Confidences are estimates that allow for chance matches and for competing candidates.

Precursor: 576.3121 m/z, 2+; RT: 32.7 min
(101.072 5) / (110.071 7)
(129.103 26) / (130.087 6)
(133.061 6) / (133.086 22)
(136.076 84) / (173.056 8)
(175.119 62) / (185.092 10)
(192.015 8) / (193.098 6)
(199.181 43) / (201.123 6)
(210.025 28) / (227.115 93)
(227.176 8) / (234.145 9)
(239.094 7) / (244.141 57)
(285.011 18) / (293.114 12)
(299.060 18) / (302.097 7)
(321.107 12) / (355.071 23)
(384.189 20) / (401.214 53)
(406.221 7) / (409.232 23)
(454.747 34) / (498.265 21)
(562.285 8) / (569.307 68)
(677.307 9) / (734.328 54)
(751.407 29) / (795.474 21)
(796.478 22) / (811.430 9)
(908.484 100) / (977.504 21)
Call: SRPPALEPER (fairly high, 90%)
PTMs: none
Precursor mass error: +0.2 ppm
Bond coverage: 4 of 9
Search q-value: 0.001
From protein: Polycomb group RING finger protein 6 (Pcgf6, Q99NA9)
Organism: Mus musculus
Neutral mass: 1150.610 Da
Order not shown by the fragments: S1-R2, P4-E7, P8-E9
Ion assignments: 175.12 -> y1; 401.21 -> y3; 811.43 -> y7; 406.22 -> y7²⁺; 908.48 -> y8; 454.75 -> y8²⁺; 244.14 -> b2; 751.41 -> b7; 977.50 -> b9; 384.19 -> y3-NH3; 227.12 -> b2-NH3

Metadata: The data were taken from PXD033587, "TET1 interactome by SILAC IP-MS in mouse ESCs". The sample material stems from Mus musculus. Recorded for this sample: material: embryonic stem cells; silac mix: Tet1 FLAG IP (light) vs empty vector IP (heavy). Protein cleavage by trypsin. Measured on LTQ Orbitrap Velos (HCD).